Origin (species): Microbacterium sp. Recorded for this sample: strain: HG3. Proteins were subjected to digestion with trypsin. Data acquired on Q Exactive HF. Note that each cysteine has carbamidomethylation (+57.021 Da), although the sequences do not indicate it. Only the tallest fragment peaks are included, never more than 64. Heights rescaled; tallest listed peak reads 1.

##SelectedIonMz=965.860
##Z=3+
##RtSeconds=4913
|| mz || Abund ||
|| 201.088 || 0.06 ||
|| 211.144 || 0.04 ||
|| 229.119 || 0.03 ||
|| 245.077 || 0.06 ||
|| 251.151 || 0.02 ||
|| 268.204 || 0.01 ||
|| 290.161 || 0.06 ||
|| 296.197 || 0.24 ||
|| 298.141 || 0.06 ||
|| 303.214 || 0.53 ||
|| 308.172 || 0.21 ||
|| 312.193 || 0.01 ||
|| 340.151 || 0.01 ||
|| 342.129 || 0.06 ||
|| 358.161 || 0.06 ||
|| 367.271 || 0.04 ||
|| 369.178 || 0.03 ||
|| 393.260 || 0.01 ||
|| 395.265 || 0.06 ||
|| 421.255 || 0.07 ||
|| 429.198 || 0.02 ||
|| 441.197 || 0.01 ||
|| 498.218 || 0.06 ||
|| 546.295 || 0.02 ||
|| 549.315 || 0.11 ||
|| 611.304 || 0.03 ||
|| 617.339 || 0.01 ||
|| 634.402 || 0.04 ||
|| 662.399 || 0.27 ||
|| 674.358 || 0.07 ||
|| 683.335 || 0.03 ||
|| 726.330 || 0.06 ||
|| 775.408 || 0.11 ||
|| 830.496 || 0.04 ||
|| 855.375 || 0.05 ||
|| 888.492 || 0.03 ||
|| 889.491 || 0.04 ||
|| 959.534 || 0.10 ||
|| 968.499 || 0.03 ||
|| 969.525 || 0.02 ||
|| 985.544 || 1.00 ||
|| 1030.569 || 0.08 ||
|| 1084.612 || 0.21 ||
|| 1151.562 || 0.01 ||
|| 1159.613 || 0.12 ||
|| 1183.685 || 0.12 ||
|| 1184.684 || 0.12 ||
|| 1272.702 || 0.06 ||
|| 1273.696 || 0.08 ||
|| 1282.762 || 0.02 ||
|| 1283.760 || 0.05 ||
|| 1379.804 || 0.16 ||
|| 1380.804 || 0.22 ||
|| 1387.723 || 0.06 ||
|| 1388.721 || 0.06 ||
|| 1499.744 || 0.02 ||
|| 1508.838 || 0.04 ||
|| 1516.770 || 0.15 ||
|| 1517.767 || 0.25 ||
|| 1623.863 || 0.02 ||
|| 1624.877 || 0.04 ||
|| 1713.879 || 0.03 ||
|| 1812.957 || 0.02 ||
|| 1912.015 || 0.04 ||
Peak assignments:
985.544,y10+
303.214,y2+
662.399,b6+
1517.767,b14+ isotope
296.197,PVV internal
1380.804,y14+ isotope
1084.612,y11+
308.172,b3+
1379.804,y14+
1516.770,b14+
1184.684,y12+ isotope
1183.685,y12+
1159.613,b11+
549.315,b5+
775.408,y8+
959.534,b9+
1273.696,b12+ isotope
1030.569,b10+
674.358,y7+
421.255,b4+
201.088,AE internal
1388.721,b13+ isotope
395.265,PVVV internal
1272.702,b12+
245.077,DE internal
298.141,PAE internal
498.218,PAEAE internal
290.161,b3-H2O+
342.129,DEP internal
1387.723,b13+
358.161,ELD internal
211.144,LP internal
634.402,a6+
830.496,b8+
1508.838,y15+
1624.877,y16+ isotope
369.178,PAEA internal
229.119,LD internal
888.492,y9+
611.304,PAEAEL internal
1282.762,y13+
1623.863,y16+
429.198,AELD internal
251.151,LH internal
546.295,y5+
1499.744,b14-NH3+
312.193,PIT internal
393.260,a4+
340.151,ELD-H2O internal
441.197,DEPV internal
617.339,y6+
Proposed sequence: GLHIQLPAEAELDEPVVVPITGAGADKR - very strong, 99%
Mods: none
Molecular formula: C128H211N35O41
Matched intensity: 93%
Backbone bonds with an ion: 21 of 27
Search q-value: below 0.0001
Measured neutral mass: 2894.558 Da
Order taken from the database: G1-H3, P7-A8, G24-D26, K27-R28